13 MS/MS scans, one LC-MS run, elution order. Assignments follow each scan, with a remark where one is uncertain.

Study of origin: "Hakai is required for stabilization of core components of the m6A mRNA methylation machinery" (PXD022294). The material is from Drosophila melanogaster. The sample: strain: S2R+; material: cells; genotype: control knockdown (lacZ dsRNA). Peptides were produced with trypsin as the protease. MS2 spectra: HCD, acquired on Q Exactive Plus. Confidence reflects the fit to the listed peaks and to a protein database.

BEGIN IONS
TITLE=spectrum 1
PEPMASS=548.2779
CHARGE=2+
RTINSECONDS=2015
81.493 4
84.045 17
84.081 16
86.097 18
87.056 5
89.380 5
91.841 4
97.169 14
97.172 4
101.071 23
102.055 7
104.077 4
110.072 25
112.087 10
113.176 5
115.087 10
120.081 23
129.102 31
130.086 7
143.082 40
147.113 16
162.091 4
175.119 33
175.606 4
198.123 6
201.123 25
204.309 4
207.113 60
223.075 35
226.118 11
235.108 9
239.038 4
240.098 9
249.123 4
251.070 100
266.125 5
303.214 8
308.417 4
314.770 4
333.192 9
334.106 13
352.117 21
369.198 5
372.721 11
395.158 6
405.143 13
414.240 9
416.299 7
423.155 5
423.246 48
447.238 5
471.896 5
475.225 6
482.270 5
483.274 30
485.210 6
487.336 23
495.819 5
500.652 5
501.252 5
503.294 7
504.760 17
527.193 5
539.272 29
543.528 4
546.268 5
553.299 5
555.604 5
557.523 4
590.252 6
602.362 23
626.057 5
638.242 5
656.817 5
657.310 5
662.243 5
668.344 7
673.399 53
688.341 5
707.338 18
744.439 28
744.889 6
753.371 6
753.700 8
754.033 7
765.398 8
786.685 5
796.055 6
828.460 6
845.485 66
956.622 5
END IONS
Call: SM(diox)TAADAIKR (confidence 0.90)
Error: +2.0 ppm | Source protein: E1 ubiquitin-activating enzyme (Uba1, Q8T0L3)
Assigned peaks:
imm. K-NH3 84.081
imm. L/I 86.097
imm. R-NH3 112.087
int. AA-CO 115.087
int. AA 143.082
y1 175.119
a2 223.075
b2 251.070
y2 303.214
b3-H2O 334.106
b3 352.117
y7²⁺ 372.721
a4 395.158
b4-H2O 405.143
y8-H2O²⁺ 414.240
y3 416.299
b4 423.155
y8²⁺ 423.246
y4 487.336
y9²⁺ 504.760
prec-H2O²⁺ 539.272
y5 602.362
b7-H2O 662.243
y6 673.399
y7 744.439
y8-NH3 828.460
y8 845.485

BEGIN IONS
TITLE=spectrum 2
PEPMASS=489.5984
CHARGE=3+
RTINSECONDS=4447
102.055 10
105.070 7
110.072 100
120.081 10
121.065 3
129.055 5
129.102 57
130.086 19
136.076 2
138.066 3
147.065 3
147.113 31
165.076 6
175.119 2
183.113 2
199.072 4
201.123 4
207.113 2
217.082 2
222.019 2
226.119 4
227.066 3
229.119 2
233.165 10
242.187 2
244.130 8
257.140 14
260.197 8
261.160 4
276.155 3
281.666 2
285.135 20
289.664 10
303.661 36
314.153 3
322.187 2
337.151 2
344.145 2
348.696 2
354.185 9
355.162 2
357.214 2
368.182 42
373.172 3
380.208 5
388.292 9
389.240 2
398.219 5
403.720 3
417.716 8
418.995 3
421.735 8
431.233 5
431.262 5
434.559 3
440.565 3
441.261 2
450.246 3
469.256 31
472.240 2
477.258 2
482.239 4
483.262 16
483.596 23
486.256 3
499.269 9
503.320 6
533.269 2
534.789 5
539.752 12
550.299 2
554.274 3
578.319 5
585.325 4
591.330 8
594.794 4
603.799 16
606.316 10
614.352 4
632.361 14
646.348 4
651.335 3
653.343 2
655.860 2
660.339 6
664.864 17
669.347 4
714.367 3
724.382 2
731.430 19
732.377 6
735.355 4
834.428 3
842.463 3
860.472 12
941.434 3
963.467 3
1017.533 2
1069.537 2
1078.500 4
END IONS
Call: HFLAHEVEDKIK selected as M+1 (confidence 0.99)
Source protein: Karst, isoform E (kst, A8JNJ6)
Assigned peaks:
imm. E 102.055
imm. H 110.072
imm. F 120.081
y1-H2O 129.102
y1-NH3 130.086
y1 147.113
int. EV-CO 201.123
int. EV 229.119
int. FL-CO 233.165
y2-H2O 242.187
int. DK 244.130
a2 257.140
y2 260.197
int. FL 261.160
b2 285.135
b5²⁺ 303.661
int. LAH 322.187
int. VED 344.145
int. EDK-H2O 355.162
y6-H2O²⁺ 357.214
b6²⁺ 368.182
int. EDK 373.172
b3-H2O 380.208
y3 388.292
b3 398.219
b7²⁺ 417.716
y7-H2O²⁺ 421.735
a4 441.261
b4 469.256
int. VEDK 472.240
b8²⁺ 482.239
prec-H2O³⁺ 483.262
prec-H2O³⁺ 13C 483.596
int. EDKI 486.256
y8²⁺ 499.269
y4 503.320
y9²⁺ 534.789
b9²⁺ 539.752
a5 578.319
y10²⁺ 591.330
b10-H2O²⁺ 594.794
b10²⁺ 603.799
b5 606.316
y5-H2O 614.352
y5 632.361
b11-H2O²⁺ 651.335
y11-H2O²⁺ 655.860
b11²⁺ 660.339
y11²⁺ 664.864
y6 731.430
b6 735.355
b7 834.428
y7-H2O 842.463
y7 860.472
b8 963.467
b9 1078.500

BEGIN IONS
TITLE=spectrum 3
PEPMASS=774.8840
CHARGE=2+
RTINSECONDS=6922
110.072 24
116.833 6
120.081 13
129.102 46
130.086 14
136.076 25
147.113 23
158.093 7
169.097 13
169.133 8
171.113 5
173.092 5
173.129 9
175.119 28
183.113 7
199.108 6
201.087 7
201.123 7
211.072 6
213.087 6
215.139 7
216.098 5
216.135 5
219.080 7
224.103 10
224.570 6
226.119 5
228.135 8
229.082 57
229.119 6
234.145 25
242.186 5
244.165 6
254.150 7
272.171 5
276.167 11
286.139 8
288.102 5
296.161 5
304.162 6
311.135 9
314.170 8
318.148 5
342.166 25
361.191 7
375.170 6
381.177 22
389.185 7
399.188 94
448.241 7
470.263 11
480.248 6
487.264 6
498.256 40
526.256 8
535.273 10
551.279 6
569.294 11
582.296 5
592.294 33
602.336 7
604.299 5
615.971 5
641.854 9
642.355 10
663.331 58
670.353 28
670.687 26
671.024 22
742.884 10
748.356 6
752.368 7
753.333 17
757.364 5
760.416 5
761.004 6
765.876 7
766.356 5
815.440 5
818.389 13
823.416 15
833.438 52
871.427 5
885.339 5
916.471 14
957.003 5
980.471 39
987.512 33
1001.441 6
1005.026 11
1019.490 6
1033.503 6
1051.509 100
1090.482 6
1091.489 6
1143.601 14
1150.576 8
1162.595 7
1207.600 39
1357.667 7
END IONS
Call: (ac)-ADIGVAM(ox)GIAGSDVSK (confidence 0.80) or other (confidence 0.20)
Assigned peaks:
y1-H2O 129.102
y1-NH3 130.086
y1 147.113
int. IG 171.113
a2 201.087
int. DI-CO 201.123
b2-H2O 211.072
int. AGS 216.098
y2-H2O 216.135
int. AM(ox) 219.080
int. GVA 228.135
b2 229.082
int. DI 229.119
y2 234.145
int. DIG 286.139
a3 314.170
int. VAM(ox) 318.148
b3 342.166
int. GVAM(ox) 375.170
b4-H2O 381.177
int. AM(ox)GI 389.185
b4 399.188
y4 448.241
a5 470.263
b5-H2O 480.248
b5 498.256
y11²⁺ 526.256
y5 535.273
b6-H2O 551.279
b6 569.294
y6 592.294
y13²⁺ 604.299
y7 663.331
prec-CH4SO²⁺ 742.884
prec-H2O²⁺ 765.876
y9 833.438
y10-CH4SO 916.471
y10 980.471
y11-CH4SO 987.512
y11-H2O 1033.503
y11 1051.509
y13-CH4SO 1143.601
y12 1150.576
y13 1207.600

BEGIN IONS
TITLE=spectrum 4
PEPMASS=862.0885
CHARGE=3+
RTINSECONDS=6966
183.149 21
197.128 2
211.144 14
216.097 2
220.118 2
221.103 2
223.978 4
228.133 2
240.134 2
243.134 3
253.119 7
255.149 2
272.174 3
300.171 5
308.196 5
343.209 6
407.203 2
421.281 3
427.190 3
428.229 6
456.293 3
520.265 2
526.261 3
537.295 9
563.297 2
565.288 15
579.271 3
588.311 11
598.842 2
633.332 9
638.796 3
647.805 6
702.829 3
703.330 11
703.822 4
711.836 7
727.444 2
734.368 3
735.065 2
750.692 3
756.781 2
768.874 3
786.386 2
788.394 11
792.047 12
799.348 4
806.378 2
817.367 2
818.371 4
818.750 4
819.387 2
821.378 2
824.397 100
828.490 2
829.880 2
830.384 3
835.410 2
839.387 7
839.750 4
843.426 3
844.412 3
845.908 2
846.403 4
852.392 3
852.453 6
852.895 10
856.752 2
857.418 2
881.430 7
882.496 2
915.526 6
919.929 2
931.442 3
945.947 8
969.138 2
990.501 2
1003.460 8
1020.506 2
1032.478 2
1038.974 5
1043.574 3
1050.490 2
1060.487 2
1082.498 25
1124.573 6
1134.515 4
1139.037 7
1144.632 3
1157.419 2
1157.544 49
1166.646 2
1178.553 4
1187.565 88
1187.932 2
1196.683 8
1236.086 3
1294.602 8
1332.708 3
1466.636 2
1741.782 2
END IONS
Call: LPPISADEADSAGISGAQRN(deam)GSSLNR (confidence 0.80) or LPPISADEADSAGISGAQ(deam)RNGSSLNR (confidence 0.10)
Assigned peaks (top candidate):
a2 183.149
b2 211.144
int. SAG 216.097
b3 308.196
b4 421.281
y6 633.332
y16²⁺ 788.394
y24³⁺ 792.047
y25³⁺ 824.397
y17²⁺ 845.908
y17²⁺ 13C 846.403
y18²⁺ 881.430
y19²⁺ 945.947
y20²⁺ 1003.460
y21²⁺ 1038.974
y22²⁺ 1082.498
y23²⁺ 1139.037
y24-H2O²⁺ 1178.553
y24²⁺ 1187.565
y25²⁺ 1236.086

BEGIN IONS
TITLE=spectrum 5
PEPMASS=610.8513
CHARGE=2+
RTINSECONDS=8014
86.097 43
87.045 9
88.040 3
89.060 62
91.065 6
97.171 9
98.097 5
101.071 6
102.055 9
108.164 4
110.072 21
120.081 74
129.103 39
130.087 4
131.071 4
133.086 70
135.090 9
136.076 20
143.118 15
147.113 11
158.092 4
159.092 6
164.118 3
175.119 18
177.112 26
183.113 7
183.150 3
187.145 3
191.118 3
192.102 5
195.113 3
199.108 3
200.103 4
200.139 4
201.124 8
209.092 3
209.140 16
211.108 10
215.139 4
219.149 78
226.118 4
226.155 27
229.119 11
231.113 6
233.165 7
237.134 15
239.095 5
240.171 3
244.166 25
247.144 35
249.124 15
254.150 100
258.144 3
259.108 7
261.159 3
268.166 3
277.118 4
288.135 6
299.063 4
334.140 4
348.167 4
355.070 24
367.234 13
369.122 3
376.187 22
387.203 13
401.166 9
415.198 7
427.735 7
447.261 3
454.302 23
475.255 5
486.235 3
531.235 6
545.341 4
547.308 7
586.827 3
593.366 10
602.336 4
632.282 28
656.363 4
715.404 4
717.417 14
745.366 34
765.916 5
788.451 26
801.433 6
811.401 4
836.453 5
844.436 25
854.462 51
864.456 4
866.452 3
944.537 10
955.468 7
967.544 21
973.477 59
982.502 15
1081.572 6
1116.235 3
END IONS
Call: (+26)-VQLPTSDPLPK (confidence 0.90)
Error: +5.6 ppm | Source protein: LD21067p (PAPLA1, Q9VLS7)
Assigned peaks:
imm. L/I 86.097
imm. D 88.040
a1 98.097
imm. Q 101.071
y1-H2O 129.103
y1-NH3 130.087
y1 147.113
a2 226.155
y2 244.166
b2 254.150
b3 367.234
int. PTSD 401.166
y8²⁺ 427.735
b4-NH3 447.261
y4 454.302
prec-NH3²⁺ 602.336
y6 656.363
y8-H2O 836.453
y8 854.462
y9 967.544

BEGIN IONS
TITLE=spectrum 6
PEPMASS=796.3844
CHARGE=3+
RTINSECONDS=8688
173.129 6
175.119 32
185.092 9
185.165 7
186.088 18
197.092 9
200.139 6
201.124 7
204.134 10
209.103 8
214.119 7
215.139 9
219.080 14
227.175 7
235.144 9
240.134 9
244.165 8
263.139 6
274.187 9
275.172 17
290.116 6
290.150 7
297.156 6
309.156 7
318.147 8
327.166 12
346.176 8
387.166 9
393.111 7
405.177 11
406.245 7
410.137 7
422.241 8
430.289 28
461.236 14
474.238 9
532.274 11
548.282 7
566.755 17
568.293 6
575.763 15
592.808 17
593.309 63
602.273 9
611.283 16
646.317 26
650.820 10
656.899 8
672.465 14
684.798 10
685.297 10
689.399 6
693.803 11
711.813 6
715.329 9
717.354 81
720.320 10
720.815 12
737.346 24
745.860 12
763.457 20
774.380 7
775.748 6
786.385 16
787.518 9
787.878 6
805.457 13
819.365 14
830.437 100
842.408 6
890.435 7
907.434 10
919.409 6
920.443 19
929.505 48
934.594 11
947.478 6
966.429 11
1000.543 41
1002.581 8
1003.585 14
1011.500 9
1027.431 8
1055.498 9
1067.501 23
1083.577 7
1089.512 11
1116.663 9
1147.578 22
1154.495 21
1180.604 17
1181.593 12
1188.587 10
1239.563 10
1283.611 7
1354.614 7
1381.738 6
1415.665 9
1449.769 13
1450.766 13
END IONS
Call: GQFKEDNFTTAM(ox)AVLANAGEAGK selected as M+1 (confidence 0.99)
Source protein: RNA helicase (Mtr4, Q9Y134)
Assigned peaks:
b2 186.088
y2 204.134
y3 275.172
int. AM(ox)A 290.116
int. M(ox)AV 318.147
y5 461.236
y6 532.274
b10-H2O²⁺ 575.763
b11-H2O²⁺ 611.283
y7 646.317
b12-H2O²⁺ 684.798
b12-NH3²⁺ 685.297
b12²⁺ 693.803
y8 717.354
b13-H2O²⁺ 720.320
b13-NH3²⁺ 720.815
b7 819.365
y9 830.437
y10 929.505
b8 966.429
y11 1000.543
y12-CH4SO 1083.577
y12 1147.578
b11 1239.563

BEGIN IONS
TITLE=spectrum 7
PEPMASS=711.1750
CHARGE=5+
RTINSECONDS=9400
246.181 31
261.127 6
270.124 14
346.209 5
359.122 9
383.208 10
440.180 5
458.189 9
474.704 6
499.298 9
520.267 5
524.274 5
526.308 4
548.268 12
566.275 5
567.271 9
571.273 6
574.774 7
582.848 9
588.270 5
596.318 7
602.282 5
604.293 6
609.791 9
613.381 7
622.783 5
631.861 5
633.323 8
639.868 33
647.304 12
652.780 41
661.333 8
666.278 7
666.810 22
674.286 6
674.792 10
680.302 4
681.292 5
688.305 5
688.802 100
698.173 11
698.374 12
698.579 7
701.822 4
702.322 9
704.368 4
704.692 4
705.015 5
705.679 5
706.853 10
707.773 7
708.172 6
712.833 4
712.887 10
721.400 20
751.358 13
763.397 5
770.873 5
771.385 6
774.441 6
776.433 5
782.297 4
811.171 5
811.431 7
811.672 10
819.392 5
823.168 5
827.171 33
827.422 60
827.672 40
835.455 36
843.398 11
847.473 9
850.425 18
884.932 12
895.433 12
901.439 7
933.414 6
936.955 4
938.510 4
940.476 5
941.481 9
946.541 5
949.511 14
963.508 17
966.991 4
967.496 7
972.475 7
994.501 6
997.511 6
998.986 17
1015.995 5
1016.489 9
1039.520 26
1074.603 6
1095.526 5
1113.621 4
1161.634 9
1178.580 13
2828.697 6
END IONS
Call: RGTIGKPGQVGINYLDLDLSKM(ox)PSVAYHYDVK selected as M+1 (confidence 0.99)
Assigned peaks:
y2 246.181
y4 524.274
b11²⁺ 526.308
b12²⁺ 582.848
b6 613.381
b13²⁺ 639.868
y5 661.333
prec-CH4SO⁵⁺ 698.173
prec-CH4SO⁵⁺ 13C 698.374
prec-CH4SO⁵⁺ 13C2 698.579
b14-NH3²⁺ 712.887
b14²⁺ 721.400
y13²⁺ 770.873
y14²⁺ 827.422
b16²⁺ 835.455
y15²⁺ 884.932
y7 895.433
y16²⁺ 941.481
b18²⁺ 949.511
y17-CH4SO²⁺ 966.991
y17-CH4SO²⁺ 13C 967.496
y8 994.501
y17²⁺ 998.986
b21²⁺ 1113.621
y10 1178.580

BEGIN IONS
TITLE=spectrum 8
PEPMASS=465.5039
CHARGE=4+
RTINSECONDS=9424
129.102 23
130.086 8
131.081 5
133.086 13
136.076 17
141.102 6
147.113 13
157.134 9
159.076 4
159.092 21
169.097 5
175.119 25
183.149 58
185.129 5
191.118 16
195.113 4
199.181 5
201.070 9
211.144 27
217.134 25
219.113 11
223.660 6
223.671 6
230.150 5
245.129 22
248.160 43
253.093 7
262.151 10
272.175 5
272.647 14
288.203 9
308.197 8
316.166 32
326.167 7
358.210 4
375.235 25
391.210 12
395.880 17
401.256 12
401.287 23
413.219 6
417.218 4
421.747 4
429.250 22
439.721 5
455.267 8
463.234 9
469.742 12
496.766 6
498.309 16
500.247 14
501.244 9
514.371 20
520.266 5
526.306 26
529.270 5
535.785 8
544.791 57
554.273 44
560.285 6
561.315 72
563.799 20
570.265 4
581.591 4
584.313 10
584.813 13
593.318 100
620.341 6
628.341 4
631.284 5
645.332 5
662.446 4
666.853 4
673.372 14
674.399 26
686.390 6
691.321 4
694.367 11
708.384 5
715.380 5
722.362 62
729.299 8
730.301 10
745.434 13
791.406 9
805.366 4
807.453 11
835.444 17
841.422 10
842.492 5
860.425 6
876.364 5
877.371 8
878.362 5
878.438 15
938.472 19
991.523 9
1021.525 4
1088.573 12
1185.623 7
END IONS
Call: FAPIPFPPLSYKHDTK selected as M+1 (confidence 0.99)
Source protein: Pre-mRNA-processing-splicing factor 8 (Prp8, A1Z8U0)
Assigned peaks:
y1-H2O 129.102
y1-NH3 130.086
imm. Y 136.076
y1 147.113
a2 191.118
b2 219.113
y2-H2O 230.150
y2 248.160
int. PIP 308.197
b3 316.166
int. IPF 358.210
y10³⁺ 395.880
a4 401.256
b4 429.250
y7²⁺ 439.721
int. PIPF 455.267
a5 498.309
y4 500.247
b5 526.306
y9-H2O²⁺ 535.785
y9²⁺ 544.791
y10-H2O²⁺ 584.313
y10-H2O²⁺ 13C 584.813
y10²⁺ 593.318
y5 628.341
y11²⁺ 666.853
b6 673.372
int. PPLSYK 686.390
y12²⁺ 715.380
y6 791.406
y7-H2O 860.425
y7 878.438
y8 991.523
y9 1088.573
y10 1185.623

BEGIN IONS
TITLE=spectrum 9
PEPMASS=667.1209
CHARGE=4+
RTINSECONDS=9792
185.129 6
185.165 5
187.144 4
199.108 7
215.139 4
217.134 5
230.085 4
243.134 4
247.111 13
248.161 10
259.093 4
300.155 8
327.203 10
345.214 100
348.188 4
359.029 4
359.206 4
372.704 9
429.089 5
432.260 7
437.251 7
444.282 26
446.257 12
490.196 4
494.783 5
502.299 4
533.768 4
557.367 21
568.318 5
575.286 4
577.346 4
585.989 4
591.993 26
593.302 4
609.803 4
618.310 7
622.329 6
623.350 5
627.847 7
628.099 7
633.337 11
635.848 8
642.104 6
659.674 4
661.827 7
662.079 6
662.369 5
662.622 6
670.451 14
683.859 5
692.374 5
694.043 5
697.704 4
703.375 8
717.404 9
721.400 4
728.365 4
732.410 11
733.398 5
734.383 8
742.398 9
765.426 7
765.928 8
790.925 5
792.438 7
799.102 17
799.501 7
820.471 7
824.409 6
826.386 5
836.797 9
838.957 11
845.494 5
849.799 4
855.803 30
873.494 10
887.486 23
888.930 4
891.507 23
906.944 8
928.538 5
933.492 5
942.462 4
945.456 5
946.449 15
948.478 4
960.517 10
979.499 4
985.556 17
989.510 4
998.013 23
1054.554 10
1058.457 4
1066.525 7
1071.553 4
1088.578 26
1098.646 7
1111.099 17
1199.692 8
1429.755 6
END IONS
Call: VGLGLHDKAPFSDKTLGEELLVPTK selected as M+1 (confidence 0.99)
Assigned peaks:
int. TL-CO 187.144
int. PT 199.108
int. TL 215.139
int. EL 243.134
y2 248.161
int. EE 259.093
int. LGE 300.155
b4 327.203
y3 345.214
b9-H2O²⁺ 437.251
y4 444.282
b9²⁺ 446.257
b10²⁺ 494.783
y5 557.367
b11²⁺ 568.318
int. PFSDK 575.286
b6 577.346
y16³⁺ 591.993
y23⁴⁺ 627.847
y23⁴⁺ 13C 628.099
y24⁴⁺ 642.104
prec-H2O⁴⁺ 662.369
prec-H2O⁴⁺ 13C 662.622
y6 670.451
b7 692.374
b20³⁺ 703.375
b14²⁺ 733.398
y20³⁺ 742.398
y14²⁺ 765.426
y14²⁺ 13C 765.928
y22³⁺ 799.102
y7 799.501
b8 820.471
y23³⁺ 836.797
y15²⁺ 838.957
y24³⁺ 855.803
b9-H2O 873.494
y16²⁺ 887.486
b9 891.507
y8 928.538
b18²⁺ 933.492
y9 985.556
b19-NH3²⁺ 989.510
b19²⁺ 998.013
b20²⁺ 1054.554
y10 1098.646
b21²⁺ 1111.099
y11 1199.692

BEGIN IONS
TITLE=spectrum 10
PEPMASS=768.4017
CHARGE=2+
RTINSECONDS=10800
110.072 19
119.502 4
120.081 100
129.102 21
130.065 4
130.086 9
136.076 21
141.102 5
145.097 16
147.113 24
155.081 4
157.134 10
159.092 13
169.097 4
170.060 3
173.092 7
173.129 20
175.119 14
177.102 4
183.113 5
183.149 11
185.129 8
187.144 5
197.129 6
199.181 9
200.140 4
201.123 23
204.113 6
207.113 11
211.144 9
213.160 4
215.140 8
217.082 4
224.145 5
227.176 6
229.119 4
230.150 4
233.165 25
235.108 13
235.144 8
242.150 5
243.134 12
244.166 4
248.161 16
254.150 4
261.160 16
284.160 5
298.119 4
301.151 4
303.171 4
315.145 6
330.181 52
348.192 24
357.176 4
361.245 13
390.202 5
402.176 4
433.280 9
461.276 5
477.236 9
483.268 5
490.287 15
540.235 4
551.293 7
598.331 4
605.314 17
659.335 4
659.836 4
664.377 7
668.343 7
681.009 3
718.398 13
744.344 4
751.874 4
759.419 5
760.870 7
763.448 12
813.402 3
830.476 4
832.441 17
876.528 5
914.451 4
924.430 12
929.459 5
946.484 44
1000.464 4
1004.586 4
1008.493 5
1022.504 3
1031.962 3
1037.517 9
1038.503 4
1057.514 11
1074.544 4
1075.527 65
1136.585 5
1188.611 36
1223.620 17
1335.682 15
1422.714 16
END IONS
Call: ISFLENNLDQ(deam)LTK (confidence 0.99)
Error: +0.6 ppm | Source protein: Kinesin heavy chain (Khc, P17210)
Assigned peaks:
imm. F 120.081
y1-H2O 129.102
y1-NH3 130.086
y1 147.113
a2 173.129
b2-H2O 183.113
int. LT-CO 187.144
int. LT-H2O 197.129
b2 201.123
int. SF-CO 207.113
int. LT 215.140
int. LD 229.119
y2-H2O 230.150
int. FL-CO 233.165
int. SF 235.108
int. LE 243.134
y2 248.161
int. FL 261.160
b3-H2O 330.181
b3 348.192
int. LEN 357.176
y3 361.245
int. FLE 390.202
a4 433.280
b4 461.276
int. SFLE 477.236
y4 490.287
y5 605.314
y11-H2O²⁺ 659.335
y11-NH3²⁺ 659.836
y11²⁺ 668.343
y6 718.398
y7 832.441
y8-NH3 929.459
y8 946.484
y9-H2O 1057.514
y9 1075.527
y10 1188.611
y11 1335.682
y12 1422.714

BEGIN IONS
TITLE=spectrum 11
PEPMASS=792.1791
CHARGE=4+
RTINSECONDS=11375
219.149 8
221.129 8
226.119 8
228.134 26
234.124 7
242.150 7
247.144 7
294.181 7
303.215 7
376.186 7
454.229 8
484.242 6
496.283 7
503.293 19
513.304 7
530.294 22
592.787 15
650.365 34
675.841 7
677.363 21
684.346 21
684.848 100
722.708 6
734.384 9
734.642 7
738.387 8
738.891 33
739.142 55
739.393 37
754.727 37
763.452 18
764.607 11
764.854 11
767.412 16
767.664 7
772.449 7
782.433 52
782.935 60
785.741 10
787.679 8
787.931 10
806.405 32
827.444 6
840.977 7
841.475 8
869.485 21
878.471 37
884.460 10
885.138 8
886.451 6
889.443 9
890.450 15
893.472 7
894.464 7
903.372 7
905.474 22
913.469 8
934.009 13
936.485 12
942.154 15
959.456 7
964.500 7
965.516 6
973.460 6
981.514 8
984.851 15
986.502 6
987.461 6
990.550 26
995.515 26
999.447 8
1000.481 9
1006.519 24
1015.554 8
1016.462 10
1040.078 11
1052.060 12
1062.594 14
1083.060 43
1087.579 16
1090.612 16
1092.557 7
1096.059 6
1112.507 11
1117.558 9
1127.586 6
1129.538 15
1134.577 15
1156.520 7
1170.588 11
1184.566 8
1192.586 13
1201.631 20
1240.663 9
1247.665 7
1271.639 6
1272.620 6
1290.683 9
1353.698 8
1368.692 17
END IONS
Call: VLKGDTAGNETVLEGHTGPILALDLFAERK selected as M+1 (confidence 0.99)
Source protein: Chromosome transmission fidelity 4 (Ctf4, Q494K2)
Assigned peaks:
y2 303.215
int. DLF 376.186
b10-H2O²⁺ 484.242
y8²⁺ 496.283
y4 503.293
b5 513.304
y5 650.365
y28⁴⁺ 738.891
y28⁴⁺ 13C 739.142
y28⁴⁺ 13C2 739.393
y6 763.452
y14²⁺ 772.449
prec-NH3⁴⁺ 787.679
prec-NH3⁴⁺ 13C 787.931
y23³⁺ 827.444
y15²⁺ 840.977
y15²⁺ 13C 841.475
y16²⁺ 869.485
y7 878.471
b18²⁺ 890.450
y17²⁺ 934.009
y27³⁺ 942.154
y28³⁺ 984.851
b20-H2O²⁺ 986.502
y18²⁺ 990.550
b20²⁺ 995.515
y19²⁺ 1040.078
b21²⁺ 1052.060
y9 1062.594
b22²⁺ 1087.579
y20²⁺ 1090.612
b24²⁺ 1201.631
y23²⁺ 1240.663

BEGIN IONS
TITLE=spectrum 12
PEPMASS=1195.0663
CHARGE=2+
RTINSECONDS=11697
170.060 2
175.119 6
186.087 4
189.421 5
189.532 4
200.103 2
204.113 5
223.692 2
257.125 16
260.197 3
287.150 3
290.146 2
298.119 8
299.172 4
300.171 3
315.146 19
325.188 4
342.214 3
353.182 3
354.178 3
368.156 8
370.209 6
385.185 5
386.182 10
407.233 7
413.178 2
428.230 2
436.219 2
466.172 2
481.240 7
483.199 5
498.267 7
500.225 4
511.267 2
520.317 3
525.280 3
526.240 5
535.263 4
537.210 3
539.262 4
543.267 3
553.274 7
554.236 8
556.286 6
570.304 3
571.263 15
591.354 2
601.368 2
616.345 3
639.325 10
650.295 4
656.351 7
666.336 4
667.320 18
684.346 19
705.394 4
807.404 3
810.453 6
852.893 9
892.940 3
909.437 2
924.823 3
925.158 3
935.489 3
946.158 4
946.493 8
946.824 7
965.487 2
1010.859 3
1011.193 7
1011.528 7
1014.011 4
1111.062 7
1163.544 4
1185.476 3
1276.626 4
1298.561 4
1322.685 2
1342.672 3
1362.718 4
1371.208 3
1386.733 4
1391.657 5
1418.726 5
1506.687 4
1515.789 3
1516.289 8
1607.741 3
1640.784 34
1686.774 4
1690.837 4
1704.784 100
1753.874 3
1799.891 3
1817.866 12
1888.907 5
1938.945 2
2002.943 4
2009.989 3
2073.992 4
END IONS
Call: WQANALPTDDLC(nem)TENAIM(ox)LK selected as M+1 (confidence 0.99)
Source protein: Dynein heavy chain, cytoplasmic (Dhc64C, P37276)
Assigned peaks:
int. AN 186.087
int. QA 200.103
int. ANA 257.125
y2 260.197
a2 287.150
b2-NH3 298.119
int. NAL 299.172
b2 315.146
int. ANAL 370.209
int. QANA 385.185
b3 386.182
y3 407.233
b4-NH3 483.199
b4 500.225
y4 520.317
a5 543.267
b5-NH3 554.236
b5 571.263
y5 591.354
a6 656.351
b6-H2O 666.336
b6-NH3 667.320
b6 684.346
y6 705.394
y14²⁺ 852.893
y15²⁺ 909.437
y8 935.489
y9 1163.544
y10 1276.626
y11 1391.657
y12 1506.687
y13 1607.741
y14-CH4SO 1640.784
y14-H2O 1686.774
y14 1704.784
y15-CH4SO 1753.874
y15 1817.866
y16 1888.907
y17-CH4SO 1938.945
y17 2002.943
y18-CH4SO 2009.989
y18 2073.992

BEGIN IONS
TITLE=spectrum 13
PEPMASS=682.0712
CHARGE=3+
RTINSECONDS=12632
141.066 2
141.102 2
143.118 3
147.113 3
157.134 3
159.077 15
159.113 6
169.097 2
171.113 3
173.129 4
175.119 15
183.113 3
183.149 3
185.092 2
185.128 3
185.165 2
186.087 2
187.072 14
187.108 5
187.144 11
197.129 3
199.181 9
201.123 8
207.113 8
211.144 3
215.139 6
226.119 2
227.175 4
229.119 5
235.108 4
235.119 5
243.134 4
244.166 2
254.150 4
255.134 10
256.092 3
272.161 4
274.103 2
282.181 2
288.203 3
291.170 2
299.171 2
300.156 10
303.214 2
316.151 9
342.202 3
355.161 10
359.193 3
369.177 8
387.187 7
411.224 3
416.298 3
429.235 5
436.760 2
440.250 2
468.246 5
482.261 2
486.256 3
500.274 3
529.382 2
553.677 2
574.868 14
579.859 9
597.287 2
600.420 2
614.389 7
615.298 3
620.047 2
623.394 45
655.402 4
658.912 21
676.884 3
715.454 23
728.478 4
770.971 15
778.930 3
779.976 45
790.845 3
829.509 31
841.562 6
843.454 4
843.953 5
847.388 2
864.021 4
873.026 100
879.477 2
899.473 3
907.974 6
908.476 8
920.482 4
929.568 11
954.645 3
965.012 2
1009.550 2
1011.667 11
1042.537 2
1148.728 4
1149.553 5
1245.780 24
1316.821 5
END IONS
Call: N(deam)AISVEIAPHGLLQAILKR (confidence 0.98)
Error: +3.8 ppm
Assigned peaks:
int. AP-CO 141.102
int. GL-CO 143.118
int. AI-CO 157.134
a2 159.077
int. SV-CO 159.113
int. AP 169.097
int. GL 171.113
int. IS-CO 173.129
y1 175.119
int. IS-H2O 183.113
int. AI 185.128
b2 187.072
int. SV 187.108
int. LL-CO 199.181
int. IS 201.123
int. EI-CO 215.139
int. LL 227.175
int. VE 229.119
int. PH 235.119
int. EI 243.134
a3 272.161
int. IAP 282.181
b3 300.156
y2 303.214
int. SVE 316.151
int. VEI 342.202
a4 359.193
b4-H2O 369.177
b4 387.187
int. EIAP 411.224
y3 416.298
int. ISVE 429.235
b5-H2O 468.246
b5 486.256
y4 529.382
y10²⁺ 574.868
b6-H2O 597.287
y5 600.420
b6 615.298
y17³⁺ 620.047
y11²⁺ 623.394
y12²⁺ 658.912
y13²⁺ 715.454
y6 728.478
y14-H2O²⁺ 770.971
y14²⁺ 779.976
y15²⁺ 829.509
y7 841.562
y16-H2O²⁺ 864.021
y16²⁺ 873.026
y17²⁺ 929.568
y8 954.645
y9 1011.667
y10 1148.728
y11 1245.780
y12 1316.821